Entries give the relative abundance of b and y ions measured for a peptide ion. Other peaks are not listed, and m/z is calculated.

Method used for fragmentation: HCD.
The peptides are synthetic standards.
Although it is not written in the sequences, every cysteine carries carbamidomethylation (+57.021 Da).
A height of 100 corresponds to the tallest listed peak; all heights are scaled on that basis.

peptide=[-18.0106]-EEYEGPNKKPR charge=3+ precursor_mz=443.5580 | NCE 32
175.119: 4 y1
241.082: 7 b2
272.172: 15 y2
321.706: 2 y5++
370.232: 15 y6++
398.743: 100 y7++
400.267: 13 y3
404.145: 4 b3
463.264: 33 y8++
528.362: 7 y4
544.796: 24 y9++
642.405: 5 y5
739.457: 1 y6
796.479: 3 y7

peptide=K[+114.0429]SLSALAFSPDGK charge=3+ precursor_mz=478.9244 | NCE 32
147.113: 4 y1
204.134: 36 y2
208.611: 4 y4++
252.127: 2 y5++
319.161: 13 y3
325.661: 3 y6++
330.177: 4 b2
357.711: 1 b6++
416.214: 100 y4
443.261: 7 b3
503.246: 76 y5
530.293: 8 b4
601.330: 97 b5
650.314: 61 y6
714.414: 40 b6
721.352: 49 y7
785.452: 21 b7
834.436: 4 y8
932.520: 1 b8
992.505: 1 y10

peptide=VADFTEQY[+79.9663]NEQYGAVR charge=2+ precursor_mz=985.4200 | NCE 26
171.113: 9 b2
175.119: 37 y1
274.187: 30 y2
286.140: 52 b3
345.224: 16 y3
402.246: 100 y4
433.208: 17 b4
534.256: 23 b5
565.309: 76 y5
654.274: 5 y10++
663.298: 21 b6
693.368: 52 y6
718.796: 5 y11++
769.320: 32 y12++
791.357: 23 b7
822.410: 30 y7
842.854: 42 y13++
900.367: 16 y14++
936.453: 93 y8
1034.387: 16 b8
1179.483: 95 y9
1277.472: 15 b10
1307.542: 52 y10
1436.584: 39 y11
1537.632: 58 y12
1568.594: 7 b12

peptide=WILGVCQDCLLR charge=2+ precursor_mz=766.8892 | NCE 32
175.119: 12 y1
288.203: 6 y2
300.171: 42 b2
401.287: 3 y3
413.255: 2 b3
482.721: 10 y7++
532.255: 5 y8++
561.318: 20 y4
617.308: 12 y10++
676.345: 10 y5
804.403: 18 y6
964.434: 69 y7
1063.502: 29 y8
1120.524: 83 y9
1233.608: 100 y10
1346.692: 9 y11

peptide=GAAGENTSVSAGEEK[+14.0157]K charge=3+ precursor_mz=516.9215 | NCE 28
129.066: 36 b2
200.103: 9 b3
257.124: 2 b4
289.223: 4 y2
338.187: 2 y6++
381.703: 5 y7++
418.266: 4 y3
431.237: 3 y8++
474.753: 7 y9++
525.277: 12 y10++
582.299: 27 y11++
604.330: 12 y5
646.820: 22 y12++
675.331: 100 y13++
710.849: 99 y14++
762.399: 35 y7
861.468: 13 y8
948.500: 15 y9
1049.547: 7 y10
1163.590: 2 y11